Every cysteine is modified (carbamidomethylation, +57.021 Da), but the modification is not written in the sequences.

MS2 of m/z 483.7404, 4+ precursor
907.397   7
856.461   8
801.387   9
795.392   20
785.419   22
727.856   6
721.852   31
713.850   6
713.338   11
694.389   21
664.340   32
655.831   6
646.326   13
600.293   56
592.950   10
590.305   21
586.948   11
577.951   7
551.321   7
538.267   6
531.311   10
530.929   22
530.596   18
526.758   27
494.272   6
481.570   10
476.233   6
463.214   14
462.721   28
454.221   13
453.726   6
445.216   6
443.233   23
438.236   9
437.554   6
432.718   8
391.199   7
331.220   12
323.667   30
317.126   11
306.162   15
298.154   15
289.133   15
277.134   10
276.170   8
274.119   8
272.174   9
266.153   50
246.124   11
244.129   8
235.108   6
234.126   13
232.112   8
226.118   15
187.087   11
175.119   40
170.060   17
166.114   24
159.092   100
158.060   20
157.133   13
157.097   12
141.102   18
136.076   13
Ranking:
- [+43.0058]-IWFDKFKYDDAERR, near certain
Formula: C89H126N24O25; Error: -0.1 ppm; Share of listed intensity explained: 56%; Source protein: Elongation factor 1-delta (EEF1D, P29692); Location: 11-24; Taxon: Homo sapiens; Observed mass: 1930.932 Da
Explained peaks:
136.076: immonium Y
157.097: b1
159.092: immonium W
166.114: y2(2+)
175.119: y1
244.129: internal-DK
266.153: y4(2+)
276.170: internal-KF
323.667: y5(2+)
331.220: y2
391.199: b8(3+)
443.233: y10(3+)
481.570: y11(3+)
526.758: y8(2+)
530.596: y12(3+)
530.929: y12(3+) isotope
538.267: internal-FDKF
600.293: y9(2+)
646.326: y5
655.831: y10-17(2+)
664.340: y10(2+)
713.338: y11-17(2+)
721.852: y11(2+)
795.392: y12(2+)
907.397: y7-17

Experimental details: The sample comes from Homo sapiens. Pilot study comparing proteomics quantification strategies (label-free, tandem mass tag labelling and data-independent acquisition) on lung squamous cell carcinomas and adjacent lung tissues. This dataset is the label-free arm: four tumour and four adjacent non-tumour tissue samples, each split into 12 basic reversed-phase fractions and injected in duplicate. The sample: material: lung tissue; clinical group: lung squamous cell carcinoma tumor; method: label-free LC-MS/MS, Q Exactive, basic reversed-phase fractionation; fraction: bRPLC fraction 07. The digesting enzyme was trypsin. For these spectra the fragmentation method was HCD.